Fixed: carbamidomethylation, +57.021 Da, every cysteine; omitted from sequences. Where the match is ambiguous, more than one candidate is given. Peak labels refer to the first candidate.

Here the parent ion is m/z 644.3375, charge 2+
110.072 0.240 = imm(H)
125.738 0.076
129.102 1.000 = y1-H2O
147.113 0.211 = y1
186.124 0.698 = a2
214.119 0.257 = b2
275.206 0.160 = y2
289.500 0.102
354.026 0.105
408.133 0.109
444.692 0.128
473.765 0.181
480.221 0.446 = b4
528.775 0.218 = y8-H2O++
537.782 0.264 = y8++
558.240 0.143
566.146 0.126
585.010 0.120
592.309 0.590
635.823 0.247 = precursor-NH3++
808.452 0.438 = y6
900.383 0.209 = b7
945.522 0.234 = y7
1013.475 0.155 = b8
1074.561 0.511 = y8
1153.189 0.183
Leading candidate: NVEHYQELKK
Estimated confidence: confident
PTMs: none
Formula: C57H90N16O18
Precursor error: -1.1 ppm
Matched intensity: 74%
Bond coverage: 6 of 9
Protein match: Alpha-1,3/1,6-mannosyltransferase ALG2 (ALG2, Q9H553)
Residues: 277-286
Observed mass: 1286.660 Da

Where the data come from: The sample was prepared from Homo sapiens. Fragment ions were generated by HCD.